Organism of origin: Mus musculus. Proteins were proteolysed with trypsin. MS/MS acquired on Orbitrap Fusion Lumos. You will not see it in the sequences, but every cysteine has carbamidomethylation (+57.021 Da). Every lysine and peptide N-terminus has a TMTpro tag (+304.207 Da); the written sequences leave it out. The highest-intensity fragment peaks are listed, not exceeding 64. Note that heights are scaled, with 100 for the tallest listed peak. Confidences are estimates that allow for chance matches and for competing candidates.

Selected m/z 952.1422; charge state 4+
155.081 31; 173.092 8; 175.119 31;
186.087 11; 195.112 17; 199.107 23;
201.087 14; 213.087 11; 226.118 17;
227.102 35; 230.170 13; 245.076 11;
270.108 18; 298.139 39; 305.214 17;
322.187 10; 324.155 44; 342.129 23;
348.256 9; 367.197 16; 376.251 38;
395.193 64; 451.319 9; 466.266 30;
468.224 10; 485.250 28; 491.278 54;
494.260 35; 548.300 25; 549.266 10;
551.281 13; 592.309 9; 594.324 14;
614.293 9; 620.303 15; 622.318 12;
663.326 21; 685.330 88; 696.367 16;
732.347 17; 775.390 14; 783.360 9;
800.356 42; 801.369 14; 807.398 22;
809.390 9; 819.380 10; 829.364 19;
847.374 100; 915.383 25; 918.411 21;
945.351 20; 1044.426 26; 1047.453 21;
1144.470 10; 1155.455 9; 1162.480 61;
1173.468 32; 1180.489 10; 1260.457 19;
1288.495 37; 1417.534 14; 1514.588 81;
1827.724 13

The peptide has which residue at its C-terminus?
That is arginine (R).

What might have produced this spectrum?
ADGDS[+79.9663]DAEDPGAPPEAVGAGQPEDEEDDAEYFR
Probability correct: 99%

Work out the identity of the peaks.
internal PG (155.081), internal AE-CO (173.092), y1 (175.119), internal GQ (186.087), internal PP (195.112), internal PE-CO (199.107), internal AE (201.087), internal DP (213.087), internal QP (226.118), internal PE (227.102), internal ED (245.076), internal DPG (270.108), internal PEA (298.139), tag ion (305.214), y2 (322.187), internal PPE (324.155), internal EDP (342.129), a1 (348.256), b1 (376.251), internal APPE (395.193), y3-NH3 (468.224), y3 (485.250), b2 (491.278), internal PPEAV (494.260), b3 (548.300), internal PGAPPE (549.266), internal PPEAVG (551.281), y4 (614.293), b4 (663.326), y5 (685.330), b5-H3PO4 (732.347), y6 (800.356), b6-H3PO4 (847.374), y7 (915.383), b7-H3PO4 (918.411), b6 (945.351), y8 (1044.426), b8-H3PO4 (1047.453), y9-H2O (1155.455), b9-H3PO4 (1162.480), y9 (1173.468), b9 (1260.457), y10 (1288.495), y11 (1417.534), y12 (1514.588), y16 (1827.724)

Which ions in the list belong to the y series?
y1, y2, y3, y4, y5, y6, y7, y8, y9, y10, y11, y12 and y16.

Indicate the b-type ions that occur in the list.
b1, b2, b3, b4, b6 and b9.

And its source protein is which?
Suppressor of SWI4 1 homolog (Ppan, Q91YU8), residues 358 to 390.

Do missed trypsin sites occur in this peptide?
No.